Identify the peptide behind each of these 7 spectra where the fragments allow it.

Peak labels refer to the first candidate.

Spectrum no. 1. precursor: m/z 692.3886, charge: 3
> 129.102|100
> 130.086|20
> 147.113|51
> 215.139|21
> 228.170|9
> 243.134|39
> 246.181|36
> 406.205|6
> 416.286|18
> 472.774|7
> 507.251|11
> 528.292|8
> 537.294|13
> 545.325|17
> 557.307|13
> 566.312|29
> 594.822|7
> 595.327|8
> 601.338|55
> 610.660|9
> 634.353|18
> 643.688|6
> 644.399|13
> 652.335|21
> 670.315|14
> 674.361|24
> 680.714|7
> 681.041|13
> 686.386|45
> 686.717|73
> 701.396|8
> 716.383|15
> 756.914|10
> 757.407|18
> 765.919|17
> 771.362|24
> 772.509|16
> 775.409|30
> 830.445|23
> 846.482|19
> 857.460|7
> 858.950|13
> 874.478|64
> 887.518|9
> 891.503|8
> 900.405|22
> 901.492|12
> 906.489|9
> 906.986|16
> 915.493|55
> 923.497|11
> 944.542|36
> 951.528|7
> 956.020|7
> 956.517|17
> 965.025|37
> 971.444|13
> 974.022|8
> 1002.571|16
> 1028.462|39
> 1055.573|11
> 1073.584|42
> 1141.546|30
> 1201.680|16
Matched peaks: y1 147.113; y2 246.181; y4 416.286; y6 644.399; y8 887.518; y9 944.542; y9 2+ 472.774; y10 1073.584; y10 2+ 537.294; y11 1201.680; y11 2+ 601.338; y13 2+ 701.396; b4 545.325; b5 674.361; b6 775.409; b7 874.478; b8 1002.571; b9 2+ 566.312; b10 2+ 594.822; b11 2+ 652.335; b12 2+ 716.383; b13 2+ 765.919; b14 2+ 830.445; b15 2+ 858.950; b16 2+ 915.493; b17 2+ 965.025; y1-H2O 129.102; y1-NH3 130.086; y2-H2O 228.170; y10-H2O 1055.573; b4-NH3 528.292; b9-H2O 2+ 557.307; b13-H2O 2+ 756.914; b16-H2O 2+ 906.489; b16-NH3 2+ 906.986; b17-H2O 2+ 956.020; b17-NH3 2+ 956.517; a7 846.482; precursor-H2O 3+ 686.386; precursor-NH3 3+ 686.717; b10 2+ isotope 595.327
Peptide call: QRFLETVKEGDKVEGIVK (50%); alternatively QRFLETVKEGDKVEGLVK (50%)
Probable second peptide in the scan: IELGAETYTGSSR [z=2] - b2 243.134; y4 406.205; y5 507.251; y6 670.315; y7 771.362; y8 900.405; y9 971.444; y10 1028.462; y11 1141.546

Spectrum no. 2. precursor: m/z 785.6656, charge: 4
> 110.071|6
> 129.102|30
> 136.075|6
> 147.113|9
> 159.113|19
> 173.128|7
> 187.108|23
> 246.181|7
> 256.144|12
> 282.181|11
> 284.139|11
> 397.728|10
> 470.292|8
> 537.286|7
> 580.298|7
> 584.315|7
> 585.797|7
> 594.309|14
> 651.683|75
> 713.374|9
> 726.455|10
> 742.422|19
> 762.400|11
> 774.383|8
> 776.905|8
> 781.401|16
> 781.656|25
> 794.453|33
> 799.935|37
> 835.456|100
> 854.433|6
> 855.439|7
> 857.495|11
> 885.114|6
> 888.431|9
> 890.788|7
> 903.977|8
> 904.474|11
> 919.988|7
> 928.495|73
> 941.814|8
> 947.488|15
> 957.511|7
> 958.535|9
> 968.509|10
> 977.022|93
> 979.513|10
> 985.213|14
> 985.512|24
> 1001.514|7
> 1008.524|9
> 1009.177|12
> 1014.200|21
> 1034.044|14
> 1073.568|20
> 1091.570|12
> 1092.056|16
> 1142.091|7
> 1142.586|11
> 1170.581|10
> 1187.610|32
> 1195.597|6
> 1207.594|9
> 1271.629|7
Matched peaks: y1 147.113; y2 246.181; y5 584.315; y7 794.453; y7 2+ 397.728; y8 957.511; y12 2+ 742.422; y13 2+ 799.935; y14 2+ 835.456; y15 2+ 928.495; y16 2+ 977.022; y16 3+ 651.683; y17 2+ 1034.044; y20 2+ 1207.594; y21 2+ 1271.629; y24 3+ 947.488; y26 3+ 1014.200; b2 187.108; b7 726.455; b8 857.495; b9 958.535; b10 1073.568; b10 2+ 537.286; b11 1187.610; b11 2+ 594.309; b23 3+ 890.788; y1-H2O 129.102; y15-NH3 2+ 919.988; y16-NH3 2+ 968.509; b3-H2O 282.181; b11-NH3 1170.581; b11-NH3 2+ 585.797; a2 159.113; precursor-NH3 4+ 781.401; int(PW-CO) 256.144; int(PW) 284.139; immonium H 110.071; immonium Y 136.075; precursor-NH3 4+ isotope 781.656
Peptide call: VSLGLKQMTDNPWADIERKYPINSHVK (99%)
Molecular formula: C140H223N39O41S
Monoisotopic mass: 3138.6284 Da
Backbone bonds with an ion: 19 of 26
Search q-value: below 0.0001

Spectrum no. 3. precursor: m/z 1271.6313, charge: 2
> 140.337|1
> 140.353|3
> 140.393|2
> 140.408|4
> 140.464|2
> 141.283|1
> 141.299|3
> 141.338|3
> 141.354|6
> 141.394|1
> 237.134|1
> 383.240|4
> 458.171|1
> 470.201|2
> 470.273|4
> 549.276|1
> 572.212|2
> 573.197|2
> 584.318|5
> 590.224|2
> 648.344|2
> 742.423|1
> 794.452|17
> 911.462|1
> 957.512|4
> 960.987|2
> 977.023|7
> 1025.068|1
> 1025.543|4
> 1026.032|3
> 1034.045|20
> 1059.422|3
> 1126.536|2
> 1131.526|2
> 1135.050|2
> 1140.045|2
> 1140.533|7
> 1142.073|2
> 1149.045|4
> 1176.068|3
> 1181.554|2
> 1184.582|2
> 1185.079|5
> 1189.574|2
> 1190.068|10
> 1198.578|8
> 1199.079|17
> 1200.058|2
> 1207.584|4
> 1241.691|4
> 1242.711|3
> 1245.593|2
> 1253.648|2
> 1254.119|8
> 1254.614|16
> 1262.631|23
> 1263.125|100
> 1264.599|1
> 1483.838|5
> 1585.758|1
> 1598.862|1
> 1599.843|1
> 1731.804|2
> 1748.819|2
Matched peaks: y3 383.240; y4 470.273; y5 584.318; y7 794.452; y8 957.512; y12 1483.838; y12 2+ 742.423; y13 1598.862; y16 2+ 977.023; y17 2+ 1034.045; y19 2+ 1142.073; b5 590.224; b9 1059.422; b13 1585.758; b14 1748.819; b19 2+ 1149.045; b20 2+ 1198.578; y20-NH3 2+ 1199.079; b4-H2O 458.171; b5-H2O 572.212; b5-NH3 573.197; b19-H2O 2+ 1140.045; b19-NH3 2+ 1140.533; b20-H2O 2+ 1189.574; b20-NH3 2+ 1190.068; precursor-H2O 2+ 1262.631; precursor-NH3 2+ 1263.125; int(HV) 237.134; int(PWAD) 470.201; int(PINSH) 549.276; int(PINSHV) 648.344
Peptide call: QMTDNPWADIERKYPINSHVK (99%)
Molecular formula: C112H172N32O34S
Monoisotopic mass: 2541.2434 Da
Backbone bonds with an ion: 12 of 20
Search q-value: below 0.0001

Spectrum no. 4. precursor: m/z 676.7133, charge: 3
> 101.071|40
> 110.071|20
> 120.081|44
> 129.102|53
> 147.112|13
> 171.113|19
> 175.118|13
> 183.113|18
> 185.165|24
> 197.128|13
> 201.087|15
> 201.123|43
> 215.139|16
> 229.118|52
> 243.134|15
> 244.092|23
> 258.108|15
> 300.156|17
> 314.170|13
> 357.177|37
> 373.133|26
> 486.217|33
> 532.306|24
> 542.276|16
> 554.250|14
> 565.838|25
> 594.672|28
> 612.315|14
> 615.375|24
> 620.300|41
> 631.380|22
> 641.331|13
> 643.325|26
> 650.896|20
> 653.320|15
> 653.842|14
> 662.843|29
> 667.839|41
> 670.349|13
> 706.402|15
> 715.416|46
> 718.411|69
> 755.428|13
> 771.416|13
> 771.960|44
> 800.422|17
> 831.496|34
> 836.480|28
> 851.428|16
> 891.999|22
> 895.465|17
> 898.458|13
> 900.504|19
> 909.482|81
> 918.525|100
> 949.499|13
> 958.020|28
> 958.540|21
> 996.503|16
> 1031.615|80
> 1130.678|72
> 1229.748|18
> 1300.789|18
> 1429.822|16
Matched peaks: y1 147.112; y4 532.306; y5 631.380; y6 718.411; y7 831.496; y8 918.525; y9 1031.615; y10 1130.678; y10 2+ 565.838; y11 1229.748; y11 2+ 615.375; y12 1300.789; y12 2+ 650.896; y13 1429.822; y13 2+ 715.416; y14 2+ 771.960; y15 2+ 836.480; y16 2+ 900.504; y17 2+ 958.020; b2 229.118; b3 357.177; b4 486.217; b8 898.458; y1-H2O 129.102; y13-H2O 2+ 706.402; y16-NH3 2+ 891.999; y17-NH3 2+ 949.499; a2 201.123; int(AV) 171.113; int(EA) 201.087; int(EI-CO) 215.139; int(EI) 243.134; int(DQ) 244.092; int(QE) 258.108; int(EAV) 300.156; int(IEA) 314.170; int(DQE) 373.133; immonium Q 101.071
Peptide call: LDQEIEAVVLSISVKEQK (99%)
Molecular formula: C89H154N22O31
Monoisotopic mass: 2027.1150 Da
Backbone bonds with an ion: 15 of 17
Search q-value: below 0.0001

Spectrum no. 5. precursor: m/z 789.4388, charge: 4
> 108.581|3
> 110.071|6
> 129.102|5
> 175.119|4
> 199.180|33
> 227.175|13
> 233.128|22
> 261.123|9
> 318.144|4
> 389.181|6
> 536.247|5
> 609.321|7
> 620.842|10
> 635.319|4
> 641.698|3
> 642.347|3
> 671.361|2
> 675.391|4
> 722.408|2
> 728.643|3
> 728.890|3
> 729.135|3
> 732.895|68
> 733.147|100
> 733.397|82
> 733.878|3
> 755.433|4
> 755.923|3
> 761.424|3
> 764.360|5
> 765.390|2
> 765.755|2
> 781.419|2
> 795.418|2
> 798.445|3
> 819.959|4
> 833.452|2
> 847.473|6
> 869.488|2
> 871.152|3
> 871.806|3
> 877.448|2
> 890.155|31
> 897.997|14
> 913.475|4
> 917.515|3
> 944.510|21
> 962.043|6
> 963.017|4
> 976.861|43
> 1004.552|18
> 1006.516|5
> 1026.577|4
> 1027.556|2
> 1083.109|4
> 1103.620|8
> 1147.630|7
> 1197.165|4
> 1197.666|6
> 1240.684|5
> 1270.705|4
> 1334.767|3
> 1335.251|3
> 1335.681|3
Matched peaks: y1 175.119; y5 675.391; y7 917.515; y8 1004.552; y10 1240.684; y10 2+ 620.842; y13 2+ 755.433; y14 2+ 819.959; y15 2+ 869.488; y16 2+ 897.997; y17 2+ 962.043; y17 3+ 641.698; y19 2+ 1083.109; y19 3+ 722.408; y20 2+ 1147.630; y21 2+ 1197.165; y21 3+ 798.445; y22 2+ 1270.705; y22 3+ 847.473; y23 3+ 871.152; y24 3+ 890.155; y25 3+ 944.510; y26 3+ 976.861; y26 4+ 732.895; b2 227.175; b10 1103.620; a2 199.180; int(PY-CO) 233.128; int(PY) 261.123; int(PYG) 318.144; int(PYGA) 389.181; int(PYGAFV) 635.319; immonium H 110.071; y26 4+ isotope 733.147; y26 4+ 2nd isotope 733.397; y21 2+ isotope 1197.666
Peptide call: LLPYGAFVELEKGVEGLVHVSELSWVKR (99%)
Molecular formula: C148H232N36O40
Monoisotopic mass: 3153.7227 Da
Backbone bonds with an ion: 19 of 27
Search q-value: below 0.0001

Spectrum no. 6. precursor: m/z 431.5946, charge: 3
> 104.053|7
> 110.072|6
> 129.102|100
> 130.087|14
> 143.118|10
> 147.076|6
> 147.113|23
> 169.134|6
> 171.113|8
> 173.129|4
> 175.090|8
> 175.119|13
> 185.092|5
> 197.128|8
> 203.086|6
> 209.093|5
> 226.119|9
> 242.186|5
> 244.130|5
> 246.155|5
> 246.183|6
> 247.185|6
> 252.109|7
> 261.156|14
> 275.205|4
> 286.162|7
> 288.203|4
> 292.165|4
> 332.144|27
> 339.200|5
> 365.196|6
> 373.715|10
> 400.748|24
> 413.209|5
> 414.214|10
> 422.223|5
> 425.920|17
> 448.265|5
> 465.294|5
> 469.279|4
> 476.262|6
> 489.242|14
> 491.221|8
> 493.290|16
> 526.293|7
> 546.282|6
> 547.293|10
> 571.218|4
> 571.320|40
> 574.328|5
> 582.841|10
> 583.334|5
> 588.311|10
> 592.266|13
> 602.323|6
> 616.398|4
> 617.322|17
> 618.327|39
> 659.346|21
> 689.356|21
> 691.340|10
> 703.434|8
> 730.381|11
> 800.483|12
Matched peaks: y1 147.113; y2 275.205; y5 616.398; y6 703.434; y7 800.483; y7 2+ 400.748; y8 2+ 469.279; y9 2+ 526.293; y10 2+ 582.841; b2 242.186; b4 493.290; y1-H2O 129.102; y1-NH3 130.087; y10-NH3 2+ 574.328; b3-NH3 339.200; b4-NH3 476.262; a4 465.294; precursor-NH3 3+ 425.920; int(INH) 365.196; immonium H 110.072
Peptide call: KINHPSEVLKK (99%)
Molecular formula: C58H101N17O16
Monoisotopic mass: 1291.7612 Da
Backbone bonds with an ion: 8 of 10
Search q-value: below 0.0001

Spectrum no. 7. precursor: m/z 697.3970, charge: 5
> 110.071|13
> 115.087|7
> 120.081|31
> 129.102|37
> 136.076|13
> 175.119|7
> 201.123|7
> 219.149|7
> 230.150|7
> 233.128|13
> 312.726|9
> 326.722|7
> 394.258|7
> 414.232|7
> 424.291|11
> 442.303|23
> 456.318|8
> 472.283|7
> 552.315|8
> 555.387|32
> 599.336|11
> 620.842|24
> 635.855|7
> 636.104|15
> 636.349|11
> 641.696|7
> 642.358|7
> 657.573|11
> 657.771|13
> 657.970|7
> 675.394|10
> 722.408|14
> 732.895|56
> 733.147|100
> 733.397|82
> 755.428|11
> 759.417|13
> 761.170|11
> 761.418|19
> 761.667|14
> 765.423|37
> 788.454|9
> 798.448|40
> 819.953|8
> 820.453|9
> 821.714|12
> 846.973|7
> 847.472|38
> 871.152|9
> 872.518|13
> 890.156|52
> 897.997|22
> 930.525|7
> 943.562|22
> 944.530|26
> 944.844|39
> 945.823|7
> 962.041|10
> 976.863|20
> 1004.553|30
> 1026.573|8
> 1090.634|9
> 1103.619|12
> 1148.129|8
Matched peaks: y1 175.119; y5 675.394; y8 1004.553; y9 1103.619; y9 2+ 552.315; y10 2+ 620.842; y10 3+ 414.232; y13 2+ 755.428; y14 2+ 819.953; y16 2+ 897.997; y17 2+ 962.041; y17 3+ 641.696; y18 2+ 1026.573; y19 3+ 722.408; y20 3+ 765.423; y21 3+ 798.448; y22 3+ 847.472; y23 3+ 871.152; y24 3+ 890.156; y26 3+ 976.863; b2 201.123; b4 442.303; b5 555.387; b6 2+ 326.722; b8 872.518; b9 943.562; b9 2+ 472.283; b10 1090.634; b4-H2O 424.291; int(TK) 230.150; int(TKLL) 456.318; immonium H 110.071; immonium F 120.081; immonium Y 136.076; y14 2+ isotope 820.453
Peptide call: VTKLLPYGAFVELEKGVEGLVHVSELSWVKR (99%)
Molecular formula: C163H260N40O44
Monoisotopic mass: 3481.9337 Da
Backbone bonds with an ion: 20 of 30
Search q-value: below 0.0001

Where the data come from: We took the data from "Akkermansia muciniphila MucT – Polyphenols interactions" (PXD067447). Source species: Akkermansia muciniphila ATCC BAA-835. Cleavage enzyme: trypsin. Spectra were acquired by HCD fragmentation; the instrument was Orbitrap Exploris 480.